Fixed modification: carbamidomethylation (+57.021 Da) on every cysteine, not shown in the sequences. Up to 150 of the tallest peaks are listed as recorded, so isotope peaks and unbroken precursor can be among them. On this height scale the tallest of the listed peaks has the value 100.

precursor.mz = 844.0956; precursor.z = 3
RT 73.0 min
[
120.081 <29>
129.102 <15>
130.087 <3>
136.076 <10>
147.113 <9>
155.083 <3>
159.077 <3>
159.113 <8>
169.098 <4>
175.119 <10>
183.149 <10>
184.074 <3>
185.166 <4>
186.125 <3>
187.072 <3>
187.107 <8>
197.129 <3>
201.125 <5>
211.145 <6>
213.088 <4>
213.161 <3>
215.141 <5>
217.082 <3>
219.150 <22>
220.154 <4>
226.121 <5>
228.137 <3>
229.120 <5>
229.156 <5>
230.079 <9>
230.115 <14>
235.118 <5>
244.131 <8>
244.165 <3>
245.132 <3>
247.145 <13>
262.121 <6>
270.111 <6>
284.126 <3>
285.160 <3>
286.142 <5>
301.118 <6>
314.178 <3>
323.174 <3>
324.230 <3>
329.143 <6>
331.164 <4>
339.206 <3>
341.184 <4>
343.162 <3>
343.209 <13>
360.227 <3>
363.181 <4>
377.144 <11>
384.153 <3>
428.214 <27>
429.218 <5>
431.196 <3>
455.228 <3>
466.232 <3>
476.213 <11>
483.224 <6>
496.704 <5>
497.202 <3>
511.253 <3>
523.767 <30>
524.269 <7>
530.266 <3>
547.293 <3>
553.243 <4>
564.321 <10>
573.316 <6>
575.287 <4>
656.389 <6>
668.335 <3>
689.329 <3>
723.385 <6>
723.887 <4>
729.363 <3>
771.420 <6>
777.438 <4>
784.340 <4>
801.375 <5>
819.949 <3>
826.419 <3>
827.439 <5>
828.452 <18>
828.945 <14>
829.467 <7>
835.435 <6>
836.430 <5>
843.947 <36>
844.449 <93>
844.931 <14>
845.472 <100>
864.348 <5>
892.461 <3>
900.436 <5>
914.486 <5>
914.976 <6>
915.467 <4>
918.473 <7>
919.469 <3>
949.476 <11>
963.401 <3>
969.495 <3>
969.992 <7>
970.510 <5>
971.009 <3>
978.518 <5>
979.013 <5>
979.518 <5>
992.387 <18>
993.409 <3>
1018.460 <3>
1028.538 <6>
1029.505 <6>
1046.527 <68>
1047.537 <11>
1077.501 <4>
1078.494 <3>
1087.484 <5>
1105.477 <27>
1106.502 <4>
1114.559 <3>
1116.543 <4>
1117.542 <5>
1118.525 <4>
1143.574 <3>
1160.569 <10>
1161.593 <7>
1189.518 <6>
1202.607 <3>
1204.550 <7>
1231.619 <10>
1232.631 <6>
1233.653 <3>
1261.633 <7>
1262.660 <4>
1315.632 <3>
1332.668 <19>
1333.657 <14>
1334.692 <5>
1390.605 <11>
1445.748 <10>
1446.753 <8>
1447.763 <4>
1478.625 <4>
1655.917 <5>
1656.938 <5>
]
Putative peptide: VFNDVQGDPILTANQFDANKPAR - very strong
PTMs: none
Formula: C111H172N32O36
Calculated mass: 2529.2612 Da
Error: +1.5 ppm
Protein: Nuclear control of ATPase protein 2 (NCA2, A0ABP0C914)
Precursor neutral mass: 2529.265 Da
Order not shown by the fragments: V1-F2, N3-D4, G7-D8, P9-I10, A18-K20, P21-A22
Annotation:
- F immonium, 120.081
- internal DA-CO, 159.077
- internal PA, 169.098
- y1, 175.119
- internal PI-CO, 183.149
- internal DA, 187.072
- internal LT-H2O, 197.129
- internal PI, 211.145
- internal DP, 213.088
- internal LT, 215.141
- a2, 219.150
- a2 13C, 220.154
- internal VQ, 228.137
- internal ND, 230.079
- b2, 247.145
- internal FN, 262.121
- internal GDP, 270.111
- internal QGD, 301.118
- internal PIL, 324.230
- internal DVQ, 343.162
- y3, 343.209
- internal FND, 377.144
- b4, 476.213
- y9^2, 523.767
- y9^2 13C, 524.269
- b5, 575.287
- y6, 656.389
- y13^2, 723.385
- y13^2 13C, 723.887
- y7, 771.420
- y15-NH3^2, 819.949
- y15^2, 828.452
- y17^2, 914.486
- y8, 918.473
- y8 13C, 919.469
- y18-H2O^2, 969.495
- y18-NH3^2, 969.992
- y18^2, 978.518
- y18^2 13C, 979.013
- y18^2 13C2, 979.518
- y9-H2O, 1028.538
- y9-NH3, 1029.505
- y9, 1046.527
- y9 13C, 1047.537
- y10-NH3, 1143.574
- y10, 1160.569
- y11, 1231.619
- y11 13C, 1232.631
- y12-NH3, 1315.632
- y12, 1332.668
- y13, 1445.748
- y13 13C, 1446.753
- y13 13C2, 1447.763
- y15, 1655.917

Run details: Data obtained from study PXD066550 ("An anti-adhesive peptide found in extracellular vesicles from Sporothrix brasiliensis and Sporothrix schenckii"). Source species: Sporothrix sp. Extracellular vesicles were isolated from two sporotrichosis agents, Sporothrix brasiliensis and Sporothrix schenckii, grown on solid medium, and their protein cargo was characterised by label-free proteomics to find shared and species-specific components. Three biological replicates per species were run, mostly in technical duplicate. enzyme=trypsin. The fragmentation method was HCD, and the measurements were made on Orbitrap Exploris 480.